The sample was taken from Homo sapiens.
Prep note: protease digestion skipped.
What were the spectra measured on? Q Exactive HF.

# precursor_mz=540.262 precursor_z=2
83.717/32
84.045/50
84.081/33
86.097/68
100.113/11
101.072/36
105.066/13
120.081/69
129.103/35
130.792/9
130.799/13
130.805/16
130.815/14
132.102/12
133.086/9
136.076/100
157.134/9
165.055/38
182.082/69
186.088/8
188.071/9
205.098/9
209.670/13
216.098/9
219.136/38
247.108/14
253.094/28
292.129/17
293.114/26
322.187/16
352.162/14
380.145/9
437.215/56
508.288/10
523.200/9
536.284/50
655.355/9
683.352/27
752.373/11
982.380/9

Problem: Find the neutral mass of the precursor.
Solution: In daltons, 1078.509, from (m/z − 1.00728) × 2.

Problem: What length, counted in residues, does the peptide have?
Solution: A total of 9 residues.

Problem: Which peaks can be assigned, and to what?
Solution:
182.08 → y1 +Y
322.19 → b3 +AIH
437.22 → b4 +D
536.28 → b5 +V
683.35 → b6 +F
292.13 → y2-H2O
293.11 → y2-NH3
380.15 → y3-NH3
752.37 → b7-H2O
157.13 → a2
508.29 → a5
655.36 → a6
216.10 → internal SQ
253.09 → internal HD
352.16 → internal HDV
84.05 → immonium Q-NH3
86.10 → immonium L/I
101.07 → immonium Q
120.08 → immonium F
136.08 → immonium Y

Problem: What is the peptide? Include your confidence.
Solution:
  AIHDVFSQY (confidence 99%)

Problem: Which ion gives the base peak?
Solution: It is immonium Y at m/z 136.076: the immonium ion of tyrosine.

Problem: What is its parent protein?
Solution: Actin-histidine N-methyltransferase (SETD3, Q86TU7), residues 202 to 210.